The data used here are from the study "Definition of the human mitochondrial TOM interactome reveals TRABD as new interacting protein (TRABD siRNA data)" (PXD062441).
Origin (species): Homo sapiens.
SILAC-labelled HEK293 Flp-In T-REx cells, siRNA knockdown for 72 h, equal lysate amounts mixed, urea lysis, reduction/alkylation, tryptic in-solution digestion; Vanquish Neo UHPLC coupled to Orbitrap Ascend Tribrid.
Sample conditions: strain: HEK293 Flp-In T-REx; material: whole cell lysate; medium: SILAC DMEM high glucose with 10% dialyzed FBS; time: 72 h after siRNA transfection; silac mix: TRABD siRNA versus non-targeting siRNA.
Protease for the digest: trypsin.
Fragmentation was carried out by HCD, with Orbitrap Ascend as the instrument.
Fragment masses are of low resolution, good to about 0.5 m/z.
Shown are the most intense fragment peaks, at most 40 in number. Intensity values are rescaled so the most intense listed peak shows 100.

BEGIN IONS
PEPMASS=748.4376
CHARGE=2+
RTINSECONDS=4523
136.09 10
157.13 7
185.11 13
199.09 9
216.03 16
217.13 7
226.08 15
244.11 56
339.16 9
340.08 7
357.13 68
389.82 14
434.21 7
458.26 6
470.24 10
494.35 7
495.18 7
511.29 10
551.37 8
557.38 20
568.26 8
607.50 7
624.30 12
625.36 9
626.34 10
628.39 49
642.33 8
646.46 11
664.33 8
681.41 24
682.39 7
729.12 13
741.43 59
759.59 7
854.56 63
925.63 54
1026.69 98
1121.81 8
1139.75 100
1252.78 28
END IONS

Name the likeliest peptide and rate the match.
NEILTAILASLTAR(+10.01), 0.99

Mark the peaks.
y1 (185.11), y5 (557.38), y6 (628.39), y7 (741.43), y8 (854.56), y9 (925.63), y10 (1026.69), y11 (1139.75), y12 (1252.78), b2 (244.11), b6 (642.33), b2-H2O (226.08), b3-H2O (339.16), b6-H2O (624.30), a2 (216.03), b3 or y3 (357.13), b4 or y4 (470.24)